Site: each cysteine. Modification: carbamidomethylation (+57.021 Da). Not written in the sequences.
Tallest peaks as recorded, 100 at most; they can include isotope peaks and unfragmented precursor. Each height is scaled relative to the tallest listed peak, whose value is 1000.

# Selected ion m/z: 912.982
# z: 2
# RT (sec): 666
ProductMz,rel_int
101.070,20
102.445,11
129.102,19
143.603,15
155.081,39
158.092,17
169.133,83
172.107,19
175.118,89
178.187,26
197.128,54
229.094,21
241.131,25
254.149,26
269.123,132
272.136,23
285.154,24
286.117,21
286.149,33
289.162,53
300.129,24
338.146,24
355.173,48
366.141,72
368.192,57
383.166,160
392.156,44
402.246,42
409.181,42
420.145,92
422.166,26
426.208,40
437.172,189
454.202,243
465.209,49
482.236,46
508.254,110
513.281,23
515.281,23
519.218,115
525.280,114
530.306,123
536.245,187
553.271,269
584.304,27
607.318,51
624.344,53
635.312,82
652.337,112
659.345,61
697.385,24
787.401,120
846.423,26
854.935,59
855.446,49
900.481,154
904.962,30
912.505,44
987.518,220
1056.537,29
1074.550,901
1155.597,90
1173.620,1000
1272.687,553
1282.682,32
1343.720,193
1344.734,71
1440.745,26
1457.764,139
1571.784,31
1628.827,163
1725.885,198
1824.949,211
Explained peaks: 1173.620 = y10; 1074.550 = y9; 1272.687 = y11; 553.271 = b6; 454.202 = int PGNNA; 987.518 = y8; 1824.949 = p; 1725.885 = y16; 1343.720 = y12; 536.245 = b6-17; 1628.827 = y15; 383.166 = int PGNN; 900.481 = y7; 1457.764 = y13; 269.123 = int PGN; 530.306 = y4; 787.401 = y6; 652.337 = b7; 1155.597 = y10-18; 175.118 = y1; 169.133 = a2; 635.312 = b7-17; 1344.734 = y12 iso1; 659.345 = y5; 854.935 = y16-17(2+); 368.192 = b4; 197.128 = b2; 624.344 = a7; 289.162 = y2; 465.209 = b5-17; 482.236 = b5; 402.246 = y3; 155.081 = int PG; 1056.537 = y9-18; 254.149 = b3; 1440.745 = y13-17; 285.154 = int NAV; 300.129 = int NNA; 513.281 = y4-17; 272.136 = y2-17; 229.094 = int NN; 101.070 = immonium Q; 158.092 = y1-17
Interpretation: VPGNNAVVSSLQEQLNR
Estimated probability: 0.99
Modified residues: none | Formula: C76H129N25O27 | Monoisotopic mass: 1823.9490 Da | Backbone bonds with an ion: 16 of 16 | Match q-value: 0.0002 | Order taken from the database: none

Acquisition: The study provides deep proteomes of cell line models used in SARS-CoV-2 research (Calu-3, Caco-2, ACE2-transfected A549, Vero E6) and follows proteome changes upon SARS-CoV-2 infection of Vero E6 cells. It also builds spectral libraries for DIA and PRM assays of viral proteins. The sample: material: cells. Protein digestion was performed with trypsin. Instrument for these spectra: Orbitrap Fusion Lumos.